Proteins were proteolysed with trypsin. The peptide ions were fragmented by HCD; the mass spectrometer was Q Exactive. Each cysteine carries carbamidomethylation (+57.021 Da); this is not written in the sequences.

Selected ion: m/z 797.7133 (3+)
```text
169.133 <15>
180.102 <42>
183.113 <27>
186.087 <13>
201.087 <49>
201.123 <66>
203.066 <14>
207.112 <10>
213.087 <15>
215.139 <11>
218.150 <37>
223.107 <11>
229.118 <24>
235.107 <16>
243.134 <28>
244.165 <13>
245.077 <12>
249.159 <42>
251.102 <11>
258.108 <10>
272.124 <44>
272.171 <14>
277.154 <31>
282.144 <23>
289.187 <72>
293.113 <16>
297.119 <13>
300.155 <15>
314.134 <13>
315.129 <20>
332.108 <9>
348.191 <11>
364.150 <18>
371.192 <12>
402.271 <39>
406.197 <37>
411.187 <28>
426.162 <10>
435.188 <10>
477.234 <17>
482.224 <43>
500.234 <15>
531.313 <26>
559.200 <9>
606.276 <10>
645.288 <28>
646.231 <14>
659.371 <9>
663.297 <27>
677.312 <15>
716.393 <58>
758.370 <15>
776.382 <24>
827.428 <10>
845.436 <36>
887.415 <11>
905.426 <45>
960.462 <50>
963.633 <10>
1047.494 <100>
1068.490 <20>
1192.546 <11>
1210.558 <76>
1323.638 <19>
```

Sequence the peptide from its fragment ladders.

The precursor has m/z 797.7133 and charge 3+, which gives a neutral mass of 2390.118 Da.

Reading from the C-terminal end, the y series starts at water plus a proton (19.018):
y2 218.150: +199.132 = tentatively A + K, order unknown
y3 289.187: +71.037 = A
y4 402.271: +113.084 = L/I
y5 531.313: +129.042 = E
y6 659.371: +128.058 = Q
y7 716.393: +57.022 = G
y8 845.436: +129.043 = E
y9 960.462: +115.026 = D
y10 1047.494: +87.032 = S
y11 1210.558: +163.064 = Y
y12 1323.638: +113.080 = L/I
What remains between the final y ion and the whole peptide (MH+)? 1067.49 = an unread stretch

b ions, from the N-terminus, starting at a proton (1.007):
b2 229.118: +228.111 = tentatively D + L/I, or E + V, or M + P, order unknown
b3 300.155: +71.037 = A
b5 500.234: +200.079 = tentatively A + E, order unknown
b6 663.297: +163.063 = Y
b7 776.382: +113.085 = L/I
b8 905.426: +129.044 = E
b9 1068.490: +163.064 = Y

What the steps support is (228.111 Da)A(200.079 Da)YLEYLYSDEGQELA(199.132 Da); they leave the rest open. L is written for L/I.

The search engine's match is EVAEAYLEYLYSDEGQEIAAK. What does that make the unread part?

228.111 = EV (calculated 228.111)
200.079 = EA (calculated 200.080)
199.132 = AK (calculated 199.132)
Peptide mass: 2390.117 Da (calculated).

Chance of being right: 99%
Assigned peaks: y10+ at 1047.49 | y11+ at 1210.56 | y3+ at 289.19 | a2+ at 201.12 | y7+ at 716.39 | y9+ at 960.46 | internal-AE at 201.09 | b8+ at 905.43 | internal-AEA at 272.12 | b5-H2O+ at 482.22 | internal-YL-CO at 249.16 | y4+ at 402.27 | y2+ at 218.15 | internal-YLE at 406.20 | y8+ at 845.44 | internal-YL at 277.15 | internal-LE at 243.13 | b4-H2O+ at 411.19 | b6-H2O+ at 645.29 | b6+ at 663.30 | y5+ at 531.31 | b7+ at 776.38 | b2+ at 229.12 | b3-H2O+ at 282.14 | internal-EGQ at 315.13 | b9+ at 1068.49 | y12+ at 1323.64 | internal-EAY at 364.15 | internal-EAYL at 477.23 | internal-EY at 293.11 | internal-AY at 235.11 | b5+ at 500.23 | b3+ at 300.16 | b7-H2O+ at 758.37 | internal-SD at 203.07 | internal-GQ at 186.09 | internal-EGQ-H2O at 297.12 | internal-DE at 245.08 | internal-QEI at 371.19 | internal-YS at 251.10 | y11-H2O+ at 1192.55 | internal-AYL at 348.19 | internal-YS-CO at 223.11 | internal-LE-CO at 215.14 | b8-H2O+ at 887.42 | y8-H2O+ at 827.43 | internal-QE at 258.11 | internal-AEAY at 435.19 | internal-AY-CO at 207.11 | y6+ at 659.37 | internal-SDE at 332.11